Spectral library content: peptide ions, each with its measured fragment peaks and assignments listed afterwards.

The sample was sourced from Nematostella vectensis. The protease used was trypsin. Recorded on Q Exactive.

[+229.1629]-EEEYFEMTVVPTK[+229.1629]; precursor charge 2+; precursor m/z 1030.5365
102.055/4 imm. E
110.071/7
120.080/7 imm. F
122.037/5
133.043/7
136.075/19 imm. Y
138.054/7
140.047/73
150.054/7
155.070/5
155.081/14
164.046/16
168.065/20
169.133/5
175.119/6
176.159/10
182.057/11
188.159/5
213.087/5
223.036/9
230.169/55 tag ion
248.067/5
248.180/5
266.077/38
269.124/6
284.088/30
289.094/9
307.104/24
325.115/20
331.217/6 a1
355.193/4
359.211/11 b1
376.275/48 y1
429.155/5
460.259/4 a2
488.253/13 b2
489.360/5
546.379/20
574.374/100 y3
589.302/6 a3
617.296/23 b3
659.465/4
673.442/23 y4
716.482/9
752.364/5 a4
780.358/22 b4
813.536/32
873.557/8 y6
899.430/6 a5
927.425/16 b5
976.602/4
1004.594/4 y7
1021.527/6 precursor-18(2+)
1028.474/5 a6
1056.468/30 b6
1187.509/16 b7
1244.533/5
1270.540/15 b8-18
1280.701/6 y9
1288.555/23 b8
1369.611/17 b9-18
1387.623/11 b9
1486.689/19 b10
1902.920/6
Match confidence: 0.99